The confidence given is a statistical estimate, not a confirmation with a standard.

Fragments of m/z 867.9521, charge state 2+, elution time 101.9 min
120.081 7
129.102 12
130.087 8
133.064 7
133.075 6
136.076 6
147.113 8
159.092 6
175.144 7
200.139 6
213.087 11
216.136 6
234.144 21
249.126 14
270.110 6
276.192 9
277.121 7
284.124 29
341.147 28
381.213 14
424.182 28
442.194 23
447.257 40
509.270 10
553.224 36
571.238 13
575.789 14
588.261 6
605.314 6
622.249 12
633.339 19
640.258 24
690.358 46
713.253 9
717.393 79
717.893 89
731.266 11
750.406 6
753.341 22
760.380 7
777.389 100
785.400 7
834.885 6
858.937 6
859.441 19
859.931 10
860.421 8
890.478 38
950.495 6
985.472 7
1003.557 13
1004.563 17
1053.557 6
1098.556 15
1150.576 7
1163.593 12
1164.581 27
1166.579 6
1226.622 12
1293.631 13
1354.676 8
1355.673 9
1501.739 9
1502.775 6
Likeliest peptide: WDIRVDEALQQFSK
Probability: 0.90
Chemical formula: C78H119N21O24 | Mass error: +9.2 ppm | Explained intensity: 36% | Cleavages seen: 9 of 13 | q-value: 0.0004 | Organism: Saccharomyces cerevisiae | Neutral mass: 1733.890 Da
Marked peaks: {"120.081": "F immonium", "129.102": "y1-H2O", "130.087": "y1-NH3", "147.113": "y1", "159.092": "W immonium", "216.136": "y2-H2O", "234.144": "y2", "381.213": "y3", "509.270": "y4", "717.393": "y12++", "717.893": "y12++ 13C", "750.406": "y6", "785.400": "b6", "858.937": "parent-H2O++", "859.441": "parent-NH3++", "950.495": "y8", "985.472": "b8", "1098.556": "b9", "1164.581": "y10", "1226.622": "b10", "1354.676": "b11", "1355.673": "b11 13C", "1501.739": "b12"}

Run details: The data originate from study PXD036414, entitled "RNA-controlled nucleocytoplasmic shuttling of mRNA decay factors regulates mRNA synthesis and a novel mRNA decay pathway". The sample derives from Saccharomyces cerevisiae. Experimental condition: treatment: anti-FLAG pull-down (bait Xrn1-FLAG); extract: SDS-PAGE in-gel tryptic digest. Proteins were cut into peptides with trypsin. Instrument: Q Exactive, HCD.